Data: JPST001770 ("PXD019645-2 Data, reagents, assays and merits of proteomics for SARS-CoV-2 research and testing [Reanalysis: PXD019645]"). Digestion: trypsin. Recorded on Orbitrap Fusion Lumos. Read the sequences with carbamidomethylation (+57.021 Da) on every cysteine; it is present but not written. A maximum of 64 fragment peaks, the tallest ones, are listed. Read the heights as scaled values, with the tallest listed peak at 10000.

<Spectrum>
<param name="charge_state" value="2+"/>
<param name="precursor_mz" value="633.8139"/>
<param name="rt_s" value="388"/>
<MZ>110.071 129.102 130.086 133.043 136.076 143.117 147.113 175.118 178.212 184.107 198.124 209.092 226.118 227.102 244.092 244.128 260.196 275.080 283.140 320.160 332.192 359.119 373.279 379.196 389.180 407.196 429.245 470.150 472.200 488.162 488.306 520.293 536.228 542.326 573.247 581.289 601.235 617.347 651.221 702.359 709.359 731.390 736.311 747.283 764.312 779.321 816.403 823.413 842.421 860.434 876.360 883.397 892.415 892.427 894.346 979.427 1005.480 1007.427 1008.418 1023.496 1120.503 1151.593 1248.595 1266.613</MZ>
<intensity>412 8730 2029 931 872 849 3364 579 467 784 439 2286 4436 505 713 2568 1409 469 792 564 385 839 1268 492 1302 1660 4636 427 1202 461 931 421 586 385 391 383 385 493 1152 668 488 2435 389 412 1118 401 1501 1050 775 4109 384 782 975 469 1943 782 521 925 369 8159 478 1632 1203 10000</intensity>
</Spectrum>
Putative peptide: DKYENEDLIK
Assignment confidence: 0.99
Alternative assignments: none in contention
Modified residues: none; Chemical formula: C55H87N13O21; Calculated monoisotopic mass: 1265.6139 Da; Error: -0.6 ppm; Cleavages seen: 9 of 9; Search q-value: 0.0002; Residues whose order the peaks leave open: none
Fragment assignments: 129.102 = y1-18 | 130.086 = y1-17 | 136.076 = imm. Y | 147.113 = y1 | 226.118 = b2-18 | 227.102 = b2-17 | 244.092 = int(EN) | 244.128 = b2 | 260.196 = y2 | 359.119 = int(NED) | 373.279 = y3 | 379.196 = a3 | 389.180 = b3-18 | 407.196 = b3 | 472.200 = int(NEDL) | 488.162 = int(ENED) | 488.306 = y4 | 536.228 = b4 | 617.347 = y5 | 731.390 = y6 | 779.321 = b6 | 842.421 = y7-18 | 860.434 = y7 | 894.346 = b7 | 1005.480 = y8-18 | 1007.427 = b8 | 1023.496 = y8 | 1120.503 = b9 | 1151.593 = y9 | 1266.613 = parent